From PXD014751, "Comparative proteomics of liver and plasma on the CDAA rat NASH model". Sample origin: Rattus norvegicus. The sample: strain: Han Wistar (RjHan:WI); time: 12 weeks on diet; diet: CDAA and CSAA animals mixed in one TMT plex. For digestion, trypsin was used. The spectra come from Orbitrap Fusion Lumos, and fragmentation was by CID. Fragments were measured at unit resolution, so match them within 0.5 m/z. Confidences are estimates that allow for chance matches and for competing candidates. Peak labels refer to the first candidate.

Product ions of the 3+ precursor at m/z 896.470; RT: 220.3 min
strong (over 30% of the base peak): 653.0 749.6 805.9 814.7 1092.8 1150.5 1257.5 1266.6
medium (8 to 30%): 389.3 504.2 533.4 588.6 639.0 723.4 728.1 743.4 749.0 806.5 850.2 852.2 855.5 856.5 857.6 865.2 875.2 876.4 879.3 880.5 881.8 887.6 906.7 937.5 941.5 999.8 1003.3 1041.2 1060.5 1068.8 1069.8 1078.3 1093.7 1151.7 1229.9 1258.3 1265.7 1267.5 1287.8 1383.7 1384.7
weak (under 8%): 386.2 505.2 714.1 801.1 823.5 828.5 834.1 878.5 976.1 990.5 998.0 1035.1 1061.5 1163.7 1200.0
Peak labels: 389.3 y3 +VDR | 504.2 y4 +D | 876.4 y7 +WAD | 1060.5 y9 +AI | 1383.7 y12 +PPE | 1078.3 y18^2+ | 1151.7 y19^2+ +F | 801.1 y20^3+ +V | 386.2 b2 +[TMT6plex]-GV | 533.4 b3 +F | 743.4 b5 +PL | 856.5 b6 +L | 588.6 b8^2+ +YR | 653.0 b9^2+ +E | 749.6 b11^2+ +PP | 814.7 b12^2+ +E | 850.2 b13^2+ +A | 906.7 b14^2+ +I | 999.8 b15^2+ +W | 1035.1 b16^2+ +A | 1092.8 b17^2+ +D | 1150.5 b18^2+ +D | 1257.5 b20^2+ +VD | 990.5 b15-H2O^2+ | 828.5 a6 | 805.9 b12-H2O^2+ or b12-NH3^2+ | 857.6 b6 13C | 1061.5 y9 13C | 1384.7 y12 13C
Plausible peptides:
  [TMT6plex]-GVFPLLYREPPEAIWADDVDR, high
Monoisotopic mass: 2686.3958 Da | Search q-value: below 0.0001 | Organism: Rattus norvegicus | Neutral mass: 2686.388 Da